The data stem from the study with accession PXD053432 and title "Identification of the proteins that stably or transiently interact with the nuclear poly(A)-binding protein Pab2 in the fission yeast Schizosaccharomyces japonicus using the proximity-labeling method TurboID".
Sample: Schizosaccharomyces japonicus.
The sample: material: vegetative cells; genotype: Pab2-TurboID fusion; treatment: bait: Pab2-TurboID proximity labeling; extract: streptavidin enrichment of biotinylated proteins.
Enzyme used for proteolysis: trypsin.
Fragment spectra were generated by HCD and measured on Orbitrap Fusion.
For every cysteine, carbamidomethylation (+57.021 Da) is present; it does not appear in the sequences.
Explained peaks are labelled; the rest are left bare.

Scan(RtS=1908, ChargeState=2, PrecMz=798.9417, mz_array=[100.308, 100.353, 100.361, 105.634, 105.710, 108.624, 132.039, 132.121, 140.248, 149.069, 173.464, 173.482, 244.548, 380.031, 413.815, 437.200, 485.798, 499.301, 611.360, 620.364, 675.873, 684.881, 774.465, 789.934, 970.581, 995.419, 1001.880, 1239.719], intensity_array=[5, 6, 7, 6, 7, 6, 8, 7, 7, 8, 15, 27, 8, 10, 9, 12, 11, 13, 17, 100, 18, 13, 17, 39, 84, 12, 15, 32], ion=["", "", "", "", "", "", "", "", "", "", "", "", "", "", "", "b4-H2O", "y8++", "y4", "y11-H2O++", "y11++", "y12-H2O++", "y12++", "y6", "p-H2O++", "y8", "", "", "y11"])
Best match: EVEPATPVFKPQVR 90%
Modified residues: none
Elemental formula: C73H117N19O21
Matched intensity: 68%
Cleavages seen: 5 of 13
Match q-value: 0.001
Protein's organism: Schizosaccharomyces japonicus
Order taken from the database: E1-V2, P4-T6, P7-V8, F9-K10, P11-R14